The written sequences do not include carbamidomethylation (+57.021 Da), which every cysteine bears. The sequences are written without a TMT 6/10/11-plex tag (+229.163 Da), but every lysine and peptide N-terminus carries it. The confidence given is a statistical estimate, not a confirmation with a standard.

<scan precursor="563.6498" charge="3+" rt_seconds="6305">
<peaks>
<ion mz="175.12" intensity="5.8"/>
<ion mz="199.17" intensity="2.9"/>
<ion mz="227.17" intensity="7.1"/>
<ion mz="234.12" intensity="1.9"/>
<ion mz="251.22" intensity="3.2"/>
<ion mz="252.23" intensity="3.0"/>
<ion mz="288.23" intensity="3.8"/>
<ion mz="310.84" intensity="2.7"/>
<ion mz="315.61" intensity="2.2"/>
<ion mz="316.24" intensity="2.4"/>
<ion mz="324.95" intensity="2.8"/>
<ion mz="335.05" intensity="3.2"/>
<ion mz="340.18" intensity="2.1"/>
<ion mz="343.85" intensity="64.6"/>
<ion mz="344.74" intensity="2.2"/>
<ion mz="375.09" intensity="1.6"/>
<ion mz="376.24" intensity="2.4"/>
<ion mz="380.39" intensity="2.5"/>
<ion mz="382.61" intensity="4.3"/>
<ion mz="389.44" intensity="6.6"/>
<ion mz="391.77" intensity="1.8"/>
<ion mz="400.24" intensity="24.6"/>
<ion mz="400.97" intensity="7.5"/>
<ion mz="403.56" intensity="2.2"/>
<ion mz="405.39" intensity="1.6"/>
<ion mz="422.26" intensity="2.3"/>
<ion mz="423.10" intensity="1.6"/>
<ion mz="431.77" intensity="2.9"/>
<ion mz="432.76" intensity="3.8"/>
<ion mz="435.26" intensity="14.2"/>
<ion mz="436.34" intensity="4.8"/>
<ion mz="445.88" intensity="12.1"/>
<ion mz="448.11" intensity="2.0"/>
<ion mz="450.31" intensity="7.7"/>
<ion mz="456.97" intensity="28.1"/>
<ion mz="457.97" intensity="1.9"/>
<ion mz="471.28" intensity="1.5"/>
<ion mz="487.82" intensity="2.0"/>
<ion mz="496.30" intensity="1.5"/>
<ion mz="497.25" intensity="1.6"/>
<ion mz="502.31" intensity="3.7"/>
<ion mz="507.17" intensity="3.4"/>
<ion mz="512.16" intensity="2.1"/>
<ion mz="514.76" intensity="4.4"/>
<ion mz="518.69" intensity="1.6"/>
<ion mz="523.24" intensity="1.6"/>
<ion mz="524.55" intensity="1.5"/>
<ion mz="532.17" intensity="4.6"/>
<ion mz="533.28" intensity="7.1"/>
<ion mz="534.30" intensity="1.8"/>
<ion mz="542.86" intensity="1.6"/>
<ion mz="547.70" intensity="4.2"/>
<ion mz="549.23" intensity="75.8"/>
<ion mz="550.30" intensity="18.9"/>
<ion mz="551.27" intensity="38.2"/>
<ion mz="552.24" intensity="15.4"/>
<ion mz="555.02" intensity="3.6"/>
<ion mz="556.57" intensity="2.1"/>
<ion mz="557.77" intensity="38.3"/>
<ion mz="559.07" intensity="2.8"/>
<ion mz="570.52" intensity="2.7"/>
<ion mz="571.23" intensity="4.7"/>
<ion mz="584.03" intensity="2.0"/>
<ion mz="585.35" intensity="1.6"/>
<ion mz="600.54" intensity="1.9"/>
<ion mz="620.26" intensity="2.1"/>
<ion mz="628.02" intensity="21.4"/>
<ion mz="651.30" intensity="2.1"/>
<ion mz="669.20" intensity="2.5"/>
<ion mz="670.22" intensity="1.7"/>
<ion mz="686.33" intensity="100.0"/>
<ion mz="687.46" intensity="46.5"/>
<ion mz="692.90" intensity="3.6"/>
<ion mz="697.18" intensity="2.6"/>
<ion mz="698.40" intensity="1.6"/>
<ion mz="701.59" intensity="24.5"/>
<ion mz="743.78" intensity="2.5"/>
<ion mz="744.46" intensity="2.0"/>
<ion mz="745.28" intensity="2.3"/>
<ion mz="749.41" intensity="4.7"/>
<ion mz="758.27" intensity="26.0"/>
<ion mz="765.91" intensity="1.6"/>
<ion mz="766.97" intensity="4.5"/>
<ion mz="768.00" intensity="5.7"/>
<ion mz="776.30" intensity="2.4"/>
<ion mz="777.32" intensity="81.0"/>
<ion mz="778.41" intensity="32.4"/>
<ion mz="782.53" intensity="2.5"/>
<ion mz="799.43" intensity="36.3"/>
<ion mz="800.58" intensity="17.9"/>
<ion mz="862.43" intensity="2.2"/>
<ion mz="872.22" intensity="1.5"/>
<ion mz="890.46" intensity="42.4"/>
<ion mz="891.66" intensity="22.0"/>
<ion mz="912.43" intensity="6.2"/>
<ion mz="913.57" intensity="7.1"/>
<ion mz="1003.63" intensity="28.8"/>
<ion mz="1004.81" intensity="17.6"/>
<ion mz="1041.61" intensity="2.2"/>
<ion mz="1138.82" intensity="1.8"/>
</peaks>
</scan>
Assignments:
y1 175.12
y2 288.23
y3 435.26
y4 549.23
y5 686.33
y5²⁺ 343.85
y6 799.43
y6²⁺ 400.24
y7 912.43
y7²⁺ 456.97
y8 1041.61
b2 450.31
b3 551.27
b5 777.32
b6 890.46
b6²⁺ 445.88
b7 1003.63
b7²⁺ 502.31
b9²⁺ 628.02
b10²⁺ 701.59
b11²⁺ 758.27
b3-H2O 533.28
a2 422.26
prec-H2O³⁺ 557.77
y3+i 436.34
b3-H2O+i 534.30
y4+i 550.30
b3+i 552.24
y5+i 687.46
b5+i 778.41
y6+i 800.58
b6+i 891.66
b7+i 1004.81
Candidate: GYTPEILHNFIR
Certainty: 99%
Other contenders: -
Elemental formula: C76[13C]4H122N19[15N]O20; Calculated mass: 1687.9249 Da; Source protein: glutamine--tRNA ligase (PAPYR_2615, A0ABQ8URK0); Residues: 508-519; Protein's organism: Paratrimastix pyriformis; Stretches of unproven order: G1-Y2

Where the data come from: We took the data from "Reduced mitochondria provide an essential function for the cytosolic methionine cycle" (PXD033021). Sample species: Paratrimastix pyriformis. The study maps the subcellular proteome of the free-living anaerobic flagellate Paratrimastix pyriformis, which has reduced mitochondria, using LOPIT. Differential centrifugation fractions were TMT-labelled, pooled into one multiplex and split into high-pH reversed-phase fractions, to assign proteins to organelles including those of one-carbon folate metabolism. Enzyme: trypsin. Tandem mass spectra were obtained on Orbitrap Fusion by means of CID fragmentation. Fragments were measured at unit resolution, so match them within 0.5 m/z.